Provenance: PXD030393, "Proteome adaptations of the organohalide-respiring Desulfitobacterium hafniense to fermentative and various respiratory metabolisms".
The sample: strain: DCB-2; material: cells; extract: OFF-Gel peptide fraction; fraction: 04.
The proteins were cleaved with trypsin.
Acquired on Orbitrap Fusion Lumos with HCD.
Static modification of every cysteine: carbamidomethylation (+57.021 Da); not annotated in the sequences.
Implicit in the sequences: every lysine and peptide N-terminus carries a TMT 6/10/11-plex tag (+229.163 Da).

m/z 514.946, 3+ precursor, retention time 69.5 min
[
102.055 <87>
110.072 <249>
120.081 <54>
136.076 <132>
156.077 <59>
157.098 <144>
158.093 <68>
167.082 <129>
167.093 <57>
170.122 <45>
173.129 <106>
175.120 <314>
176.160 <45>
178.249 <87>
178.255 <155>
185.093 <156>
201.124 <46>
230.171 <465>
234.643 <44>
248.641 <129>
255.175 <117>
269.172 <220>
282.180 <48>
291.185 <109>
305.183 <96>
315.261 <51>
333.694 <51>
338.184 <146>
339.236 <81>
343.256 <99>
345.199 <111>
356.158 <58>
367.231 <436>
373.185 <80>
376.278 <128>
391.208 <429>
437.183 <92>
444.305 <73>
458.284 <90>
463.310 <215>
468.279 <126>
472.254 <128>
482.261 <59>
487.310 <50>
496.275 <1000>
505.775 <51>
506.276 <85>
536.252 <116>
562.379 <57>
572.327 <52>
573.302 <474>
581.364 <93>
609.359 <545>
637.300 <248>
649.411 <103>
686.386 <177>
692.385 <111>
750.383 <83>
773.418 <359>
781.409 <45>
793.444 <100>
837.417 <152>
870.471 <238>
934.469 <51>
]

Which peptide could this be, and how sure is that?
HQ(deam)LPSITVM(ox)DR (99%)

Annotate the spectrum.
175.12 = y1 | 437.18 = y3 | 536.25 = y4 | 637.30 = y5 | 750.38 = y6 | 837.42 = y7 | 934.47 = y8 | 367.23 = b1 | 496.28 = b2 | 248.64 = b2++ | 609.36 = b3 | 305.18 = b3++ | 793.44 = b5 | 158.09 = y1-NH3 | 373.19 = y3-CH4SO | 472.25 = y4-CH4SO | 573.30 = y5-CH4SO | 686.39 = y6-CH4SO | 773.42 = y7-CH4SO | 870.47 = y8-CH4SO | 345.20 = b4-NH3++ | 339.24 = a1 | 468.28 = a2 | 581.36 = a3 | 157.10 = internal PS-CO | 167.08 = internal PS-H2O | 173.13 = internal SI-CO | 185.09 = internal PS | 201.12 = internal SI | 110.07 = imm(H) | 230.17 = intact tag

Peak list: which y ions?
y1, y3, y4, y5, y6, y7 and y8.

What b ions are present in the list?
b1, b2, b3 and b5.

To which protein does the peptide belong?
Valine--tRNA ligase (valS, B8FVG4), residues 292 to 302.

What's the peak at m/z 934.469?
m/z: 934.469 | Ion: y8 | Description: the last 8 residues (PSITVMDR), charge 1+